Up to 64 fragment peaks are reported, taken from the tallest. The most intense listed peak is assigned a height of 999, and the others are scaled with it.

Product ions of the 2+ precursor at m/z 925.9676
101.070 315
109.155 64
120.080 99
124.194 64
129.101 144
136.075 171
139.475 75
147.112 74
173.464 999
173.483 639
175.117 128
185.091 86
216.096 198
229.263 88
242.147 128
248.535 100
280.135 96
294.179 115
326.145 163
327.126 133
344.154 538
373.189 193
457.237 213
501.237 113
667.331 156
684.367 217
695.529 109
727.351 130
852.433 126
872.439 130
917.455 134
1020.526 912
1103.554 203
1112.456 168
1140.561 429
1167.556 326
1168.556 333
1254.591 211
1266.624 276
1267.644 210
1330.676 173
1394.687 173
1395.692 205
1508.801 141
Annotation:
101.070	imm. Q
120.080	imm. F
129.101	y1-H2O
147.112	y1
216.096	b2
294.179	y2
326.145	b3-H2O
327.126	b3-NH3
344.154	b3
457.237	b4
667.331	b6-NH3
684.367	b6
852.433	y8
917.455	precursor-NH3²⁺
1020.526	y10
1167.556	y11
1168.556	y11 M+1
1266.624	y12
1394.687	y13
1395.692	y13 M+1
What it could be:
* NTQIQVM[Oxidation]PAGGETTLFK | 0.99
Mods: oxidation on M7
Molecular formula: C80H131N21O27S
Theoretical neutral mass: 1849.9244 Da
Precursor mass error: -2.0 ppm
Bond coverage: 9 of 16
Precursor neutral mass: 1849.921 Da
Residues the ladder does not order: N1-T2, P8-A9, G10-L15

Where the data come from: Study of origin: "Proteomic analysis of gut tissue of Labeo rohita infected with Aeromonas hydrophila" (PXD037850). Source species: Labeo rohita. Conditions of this sample: material: intestine tissue; treatment: vehicle (PBS injection); time: 48 hours post infection. The peptides come from proteins digested with trypsin. Setup: Orbitrap Fusion, HCD.